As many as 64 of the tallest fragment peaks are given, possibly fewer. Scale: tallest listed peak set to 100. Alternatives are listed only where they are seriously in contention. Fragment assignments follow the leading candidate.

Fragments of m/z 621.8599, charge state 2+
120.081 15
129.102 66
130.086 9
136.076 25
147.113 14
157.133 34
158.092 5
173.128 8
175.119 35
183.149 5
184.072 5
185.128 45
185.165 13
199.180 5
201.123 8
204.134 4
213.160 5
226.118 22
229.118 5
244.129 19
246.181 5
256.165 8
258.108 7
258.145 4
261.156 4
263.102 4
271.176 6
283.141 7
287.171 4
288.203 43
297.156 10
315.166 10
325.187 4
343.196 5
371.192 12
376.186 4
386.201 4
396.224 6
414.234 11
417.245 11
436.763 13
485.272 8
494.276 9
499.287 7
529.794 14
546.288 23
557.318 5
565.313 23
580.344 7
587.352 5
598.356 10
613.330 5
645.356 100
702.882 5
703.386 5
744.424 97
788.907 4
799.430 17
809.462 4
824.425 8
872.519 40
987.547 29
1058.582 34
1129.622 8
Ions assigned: 175.119 y1 +R, 288.203 y2 +I, 417.245 y3 +E, 546.288 y4 +E, 645.356 y5 +V, 744.424 y6 +V, 872.519 y7 +K, 436.763 y7²⁺, 987.547 y8 +D, 494.276 y8²⁺, 1058.582 y9 +A, 529.794 y9²⁺, 1129.622 y10 +A, 565.313 y10²⁺, 185.128 b2 +LA, 256.165 b3 +A, 371.192 b4 +D, 499.287 b5 +K, 598.356 b6 +V, 158.092 y1-NH3, 271.176 y2-NH3, 485.272 y8-H2O²⁺, 580.344 b6-H2O, 157.133 a2, 343.196 a4, 201.123 internal-VE-CO, 229.118 internal-VE, 244.129 internal-DK, 258.108 internal-AAD, 315.166 internal-ADK, 386.201 internal-AADK, 414.234 internal-ADKV
Proposed sequence: LAADKVVEEIR
Certainty: 99%
Calculated monoisotopic mass: 1241.6980 Da | Precursor error: +5.9 ppm | Intensity explained: 69% | Taxon: Homo sapiens | Order not fixed by the main ion series: none

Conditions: Sample species: Homo sapiens. The spectra were recorded with HCD fragmentation.